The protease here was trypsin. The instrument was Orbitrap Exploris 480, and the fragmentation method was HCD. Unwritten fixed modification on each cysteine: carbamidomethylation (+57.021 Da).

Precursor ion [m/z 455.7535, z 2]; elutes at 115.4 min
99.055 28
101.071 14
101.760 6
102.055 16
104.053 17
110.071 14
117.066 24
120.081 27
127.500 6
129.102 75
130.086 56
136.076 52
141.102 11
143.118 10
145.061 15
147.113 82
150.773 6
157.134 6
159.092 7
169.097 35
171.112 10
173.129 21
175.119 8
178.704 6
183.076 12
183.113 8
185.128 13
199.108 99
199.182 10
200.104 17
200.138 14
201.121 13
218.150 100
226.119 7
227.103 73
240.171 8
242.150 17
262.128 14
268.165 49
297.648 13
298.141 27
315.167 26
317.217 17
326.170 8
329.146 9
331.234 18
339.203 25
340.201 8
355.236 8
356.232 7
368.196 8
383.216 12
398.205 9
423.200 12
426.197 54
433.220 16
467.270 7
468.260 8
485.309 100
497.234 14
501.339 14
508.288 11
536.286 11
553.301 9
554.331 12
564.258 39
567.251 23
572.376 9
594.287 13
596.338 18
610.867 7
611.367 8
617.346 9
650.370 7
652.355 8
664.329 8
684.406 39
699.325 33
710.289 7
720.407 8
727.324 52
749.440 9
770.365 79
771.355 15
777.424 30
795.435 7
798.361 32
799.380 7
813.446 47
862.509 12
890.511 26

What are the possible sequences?
PEAQPAVAK
Confidence: 0.99

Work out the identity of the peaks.
immonium Q: 101.071
immonium E: 102.055
y1-18: 129.102
y1-17: 130.086
y1: 147.113
a2: 199.108
y2-18: 200.138
y2-17: 201.121
y2: 218.150
b2: 227.103
internal AVA: 242.150
internal PAV: 268.165
b3: 298.141
y3: 317.217
internal EAQ: 329.146
internal PAVA: 339.203
a4: 398.205
b4: 426.197
y5: 485.309
b6: 594.287
y6-17: 596.338
y7: 684.406
y8-18: 795.435
y8: 813.446

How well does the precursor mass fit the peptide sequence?
The mass error is +0.5 ppm, as the calculated m/z is 455.7533.

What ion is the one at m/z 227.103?
That peak, m/z 227.103, is b2: the first 2 residues (PE), charge 1+.